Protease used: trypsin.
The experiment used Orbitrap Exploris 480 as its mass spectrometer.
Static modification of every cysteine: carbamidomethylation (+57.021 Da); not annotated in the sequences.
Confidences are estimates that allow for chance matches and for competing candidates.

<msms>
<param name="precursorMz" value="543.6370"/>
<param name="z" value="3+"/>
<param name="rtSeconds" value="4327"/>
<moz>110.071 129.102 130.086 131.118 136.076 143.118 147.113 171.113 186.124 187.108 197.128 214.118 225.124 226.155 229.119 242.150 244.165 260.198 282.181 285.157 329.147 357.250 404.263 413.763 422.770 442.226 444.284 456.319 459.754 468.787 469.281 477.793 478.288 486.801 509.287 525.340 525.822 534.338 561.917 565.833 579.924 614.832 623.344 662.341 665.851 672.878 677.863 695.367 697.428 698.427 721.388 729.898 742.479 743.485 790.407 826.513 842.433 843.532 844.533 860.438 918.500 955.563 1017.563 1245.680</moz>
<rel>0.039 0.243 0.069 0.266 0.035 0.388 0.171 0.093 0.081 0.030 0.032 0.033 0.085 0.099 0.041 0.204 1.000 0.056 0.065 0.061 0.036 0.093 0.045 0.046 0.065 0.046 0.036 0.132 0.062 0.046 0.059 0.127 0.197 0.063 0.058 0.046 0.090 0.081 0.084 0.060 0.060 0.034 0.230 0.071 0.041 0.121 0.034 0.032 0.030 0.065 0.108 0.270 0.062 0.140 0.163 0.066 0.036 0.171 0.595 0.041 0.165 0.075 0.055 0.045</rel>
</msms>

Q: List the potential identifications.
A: GLNVDLVKQEETRK (0.99)

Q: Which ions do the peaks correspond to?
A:
y1-H2O	129.102
y1-NH3	130.086
a2	143.118
y1	147.113
b2	171.113
b3	285.157
int. NVD	329.147
y3	404.263
int. LNVD	442.226
y7++	459.754
y8++	509.287
y9++	565.833
y10-NH3++	614.832
y10++	623.344
y5	662.341
y11++	672.878
y12-NH3++	721.388
y12++	729.898
y6	790.407
y7	918.500
y8	1017.563
y10	1245.680

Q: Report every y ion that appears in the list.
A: y1, y3, y5, y6, y7, y8, y9, y10, y11 and y12.